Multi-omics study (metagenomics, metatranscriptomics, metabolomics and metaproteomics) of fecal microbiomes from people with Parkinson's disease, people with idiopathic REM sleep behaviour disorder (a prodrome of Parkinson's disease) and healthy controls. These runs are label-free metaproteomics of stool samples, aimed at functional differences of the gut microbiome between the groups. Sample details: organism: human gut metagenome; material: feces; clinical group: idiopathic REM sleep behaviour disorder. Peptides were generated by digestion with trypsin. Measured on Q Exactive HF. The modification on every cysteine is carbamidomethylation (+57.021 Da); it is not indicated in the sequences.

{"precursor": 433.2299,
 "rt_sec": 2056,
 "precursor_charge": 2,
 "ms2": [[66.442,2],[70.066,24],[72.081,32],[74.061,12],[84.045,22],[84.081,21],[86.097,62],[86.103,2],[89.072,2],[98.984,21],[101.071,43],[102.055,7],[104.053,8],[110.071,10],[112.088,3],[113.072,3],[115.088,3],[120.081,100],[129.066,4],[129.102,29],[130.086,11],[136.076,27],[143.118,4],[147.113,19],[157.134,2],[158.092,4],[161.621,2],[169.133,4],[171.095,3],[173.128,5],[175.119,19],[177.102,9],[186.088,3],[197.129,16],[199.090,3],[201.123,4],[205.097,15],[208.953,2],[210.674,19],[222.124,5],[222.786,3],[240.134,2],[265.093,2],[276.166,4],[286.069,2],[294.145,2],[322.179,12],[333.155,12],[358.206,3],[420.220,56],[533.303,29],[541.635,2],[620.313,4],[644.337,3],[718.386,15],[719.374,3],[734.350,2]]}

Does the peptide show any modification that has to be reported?
No, nothing to report.

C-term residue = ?
R (arginine).

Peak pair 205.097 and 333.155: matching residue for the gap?
For a gap of 128.058, the match is glutamine (Q), with residue mass 128.059.

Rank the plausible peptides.
FGQIGSTR - very strong

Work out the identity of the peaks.
immonium T at 74.06 | immonium Q-NH3 at 84.05 | immonium L/I at 86.10 | immonium Q at 101.07 | immonium R-NH3 at 112.09 | immonium F at 120.08 | y_1-NH3+ at 158.09 | y_1+ at 175.12 | a_2+ at 177.10 | int(GQ) at 186.09 | b_2+ at 205.10 | y_2+ at 276.17 | y_6-H2O++ at 322.18 | b_3+ at 333.16 | y_4+ at 420.22 | y_5+ at 533.30 | y_6-NH3+ at 644.34 | y_7+ at 718.39

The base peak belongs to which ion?
The peak at m/z 120.081 is the ion immonium F, which here means the immonium ion of phenylalanine.

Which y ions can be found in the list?
y1, y2, y4, y5 and y7.